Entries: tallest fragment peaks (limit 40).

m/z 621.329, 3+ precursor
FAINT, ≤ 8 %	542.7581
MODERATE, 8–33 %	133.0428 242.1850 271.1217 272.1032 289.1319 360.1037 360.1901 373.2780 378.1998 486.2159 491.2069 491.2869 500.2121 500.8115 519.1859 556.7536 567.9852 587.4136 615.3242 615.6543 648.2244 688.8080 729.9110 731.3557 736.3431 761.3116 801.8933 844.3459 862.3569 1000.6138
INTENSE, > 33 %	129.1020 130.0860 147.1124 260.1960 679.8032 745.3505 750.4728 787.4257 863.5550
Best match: C(cam)KDDELTHLYTLILK
Posterior probability: 0.99
Modified residues: carbamidomethylation on C1
Formula: C83H136N20O26S
Monoisotopic mass: 1860.9655 Da
Intensity explained: 97%
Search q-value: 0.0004
Protein match: Calreticulin (TRIADDRAFT_63359, B3S3X6)
Residues: 163-177
Interpreted peaks: y1 147.1124, y2 260.1960, y3 373.2780, y5 587.4136, y6 750.4728, y7 863.5550, y8 1000.6138, y8++ 500.8115, y12++ 729.9110, y13++ 787.4257, y14+++ 567.9852, b2 289.1319, b4 519.1859, b5 648.2244, b6 761.3116, b7 862.3569, b8++ 500.2121, b9++ 556.7536, b11++ 688.8080, b12++ 745.3505, b13++ 801.8933, y1-H2O 129.1020, y1-NH3 130.0860, y2-H2O 242.1850, b2-H2O 271.1217, b2-NH3 272.1032, b7-H2O 844.3459, b8-H2O++ 491.2069, b11-H2O++ 679.8032, b12-H2O++ 736.3431, a1 133.0428, precursor-H2O+++ 615.3242, precursor-NH3+++ 615.6543, DDE internal 360.1037, LYT-H2O internal 360.1901, LYT internal 378.1998, LYTL internal 491.2869

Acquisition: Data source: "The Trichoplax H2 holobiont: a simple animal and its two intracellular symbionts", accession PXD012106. The sample derives from Trichoplax sp. H2. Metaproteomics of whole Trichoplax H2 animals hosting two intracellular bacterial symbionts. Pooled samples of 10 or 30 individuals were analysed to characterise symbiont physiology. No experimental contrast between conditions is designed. The sample: material: whole animals. Digestion of the proteins employed trypsin. Mass spectrometer: Q Exactive. Fragmentation method: HCD.